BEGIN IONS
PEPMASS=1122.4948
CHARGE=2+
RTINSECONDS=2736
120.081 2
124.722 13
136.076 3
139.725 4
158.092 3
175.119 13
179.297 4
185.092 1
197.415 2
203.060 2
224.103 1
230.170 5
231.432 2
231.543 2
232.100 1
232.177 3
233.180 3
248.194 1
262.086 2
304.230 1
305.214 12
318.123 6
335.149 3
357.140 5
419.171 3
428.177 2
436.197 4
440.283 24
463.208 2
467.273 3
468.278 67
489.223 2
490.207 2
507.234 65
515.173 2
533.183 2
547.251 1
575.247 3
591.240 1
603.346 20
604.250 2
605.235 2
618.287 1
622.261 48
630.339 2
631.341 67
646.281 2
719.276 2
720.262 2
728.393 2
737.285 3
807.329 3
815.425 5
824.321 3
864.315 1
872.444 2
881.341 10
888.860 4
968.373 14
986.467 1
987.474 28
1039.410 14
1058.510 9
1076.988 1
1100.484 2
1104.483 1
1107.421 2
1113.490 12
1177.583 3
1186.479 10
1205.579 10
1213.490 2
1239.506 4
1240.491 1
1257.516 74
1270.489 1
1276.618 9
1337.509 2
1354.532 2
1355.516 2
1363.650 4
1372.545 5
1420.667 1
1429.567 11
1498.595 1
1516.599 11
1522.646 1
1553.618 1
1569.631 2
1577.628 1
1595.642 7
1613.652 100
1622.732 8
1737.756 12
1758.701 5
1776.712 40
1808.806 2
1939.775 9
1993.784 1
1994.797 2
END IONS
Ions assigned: y1 +R = 175.119, y2 +C[+57.0215] = 335.149, y3 +T = 436.197, y4 +A = 507.234, y5 +D = 622.261, y6 +D = 737.285, y7 +S = 824.321, y8 +G = 881.341, y9 +S = 968.373, y10 +A = 1039.410, y11 +F = 1186.479, y12 +A = 1257.516, y13 +D = 1372.545, y14 +G = 1429.567, y15 +S = 1516.599, y16 +P = 1613.652, y16^2 = 807.329, y17 +Y = 1776.712, y17^2 = 888.860, b1 +[+304.2071]-Y = 468.278, b2 +Y = 631.341, b3 +P = 728.393, b4 +S = 815.425, b5 +G = 872.444, b6 +D = 987.474, b7 +A = 1058.510, b8 +F = 1205.579, b9 +A = 1276.618, b10 +S = 1363.650, b11 +G = 1420.667, b13 +SD = 1622.732, b14 +D = 1737.756, b15 +A = 1808.806, y1-17 = 158.092, y2-17 = 318.123, y3-17 = 419.171, y4-18 = 489.223, y4-17 = 490.207, y5-18 = 604.250, y5-17 = 605.235, y6-18 = 719.276, y6-17 = 720.262, y8-17 = 864.315, y12-18 = 1239.506, y12-17 = 1240.491, y13-18 = 1354.532, y13-17 = 1355.516, y15-18 = 1498.595, y16-18 = 1595.642, y17-18 = 1758.701, a1 = 440.283, a2 = 603.346, a8 = 1177.583, precursor-18^2 = 1113.490, int. PS = 185.092, int. TC[+57.0215] = 262.086, int. PSGD = 357.140, int. PSGDA = 428.177, int. PSGDAF = 575.247, imm(F) = 120.081, imm(Y) = 136.076, intact tag = 305.214
Match: [+304.2071]-YYPSGDAFASGSDDATC[+57.0215]R
Confidence: 99%
Next best: -
Formula: C89[13C]7H139N23[15N]2O35S; Theoretical neutral mass: 2242.9762 Da; Mass error: -0.5 ppm; Share of listed intensity explained: 90%; Residues the ladder does not order: none

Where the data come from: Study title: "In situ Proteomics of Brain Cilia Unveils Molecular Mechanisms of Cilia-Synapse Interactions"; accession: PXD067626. The material is from Mus musculus. Experimental condition: extract: streptavidin-enriched biotinylated proteins; fraction: fraction 3. Proteins were digested with trypsin. Fragmentation: HCD.